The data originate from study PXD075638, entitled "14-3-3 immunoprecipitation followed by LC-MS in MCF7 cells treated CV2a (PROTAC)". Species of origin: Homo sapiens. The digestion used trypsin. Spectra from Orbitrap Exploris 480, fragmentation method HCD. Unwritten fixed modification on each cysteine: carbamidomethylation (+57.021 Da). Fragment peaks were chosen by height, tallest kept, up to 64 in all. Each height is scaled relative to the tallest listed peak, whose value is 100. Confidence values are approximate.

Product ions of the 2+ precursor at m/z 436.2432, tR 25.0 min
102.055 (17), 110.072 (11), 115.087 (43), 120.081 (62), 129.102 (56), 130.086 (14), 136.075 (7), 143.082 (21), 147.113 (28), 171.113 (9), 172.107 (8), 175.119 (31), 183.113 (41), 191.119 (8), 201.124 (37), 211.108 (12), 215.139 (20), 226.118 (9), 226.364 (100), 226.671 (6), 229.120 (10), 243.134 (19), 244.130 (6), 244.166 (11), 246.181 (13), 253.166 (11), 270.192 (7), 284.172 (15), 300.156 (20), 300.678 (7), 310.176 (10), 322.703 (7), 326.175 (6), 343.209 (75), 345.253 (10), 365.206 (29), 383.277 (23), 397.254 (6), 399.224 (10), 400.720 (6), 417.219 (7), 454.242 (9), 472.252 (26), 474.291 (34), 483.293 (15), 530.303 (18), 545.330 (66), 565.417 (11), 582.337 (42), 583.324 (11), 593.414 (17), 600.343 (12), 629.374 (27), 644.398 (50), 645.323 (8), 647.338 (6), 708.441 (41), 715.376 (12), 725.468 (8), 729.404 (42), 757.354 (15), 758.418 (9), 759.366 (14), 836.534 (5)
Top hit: AAPWASLR
Estimated confidence: very likely
Modified residues: none
Calculated monoisotopic mass: 870.4712 Da
Mass error: +0.8 ppm
Share of listed intensity explained: 13%
Cleavages seen: 3 of 7
Protein match: Distal membrane-arm assembly complex protein 2 (DMAC2, Q9NW81)
Observed mass: 870.472 Da
Fragment matches:
102.055 17 none
110.072 11 none
115.087 43 a2
120.081 62 none
129.102 56 none
130.086 14 none
136.075 7 none
143.082 21 b2
147.113 28 none
171.113 9 none
172.107 8 none
175.119 31 y1
183.113 41 none
191.119 8 none
201.124 37 none
211.108 12 none
215.139 20 none
226.118 9 none
226.364 100 none
226.671 6 none
229.120 10 none
243.134 19 none
244.130 6 none
244.166 11 none
246.181 13 none
253.166 11 none
270.192 7 none
284.172 15 none
300.156 20 none
300.678 7 none
310.176 10 none
322.703 7 none
326.175 6 none
343.209 75 none
345.253 10 none
365.206 29 y6 2+
383.277 23 none
397.254 6 none
399.224 10 none
400.720 6 y7 2+
417.219 7 none
454.242 9 none
472.252 26 none
474.291 34 none
483.293 15 none
530.303 18 none
545.330 66 none
565.417 11 none
582.337 42 none
583.324 11 none
593.414 17 none
600.343 12 none
629.374 27 none
644.398 50 none
645.323 8 none
647.338 6 none
708.441 41 none
715.376 12 none
725.468 8 none
729.404 42 y6
757.354 15 none
758.418 9 none
759.366 14 none
836.534 5 none
Probable second peptide in the scan: LRLPLDKEPAR [z=3] - b2 at 270.192; y3 at 343.209; b3 at 383.277; y4 at 472.252; b5 at 593.414; y5 at 600.343; b6 at 708.441; y6 at 715.376; b7 at 836.534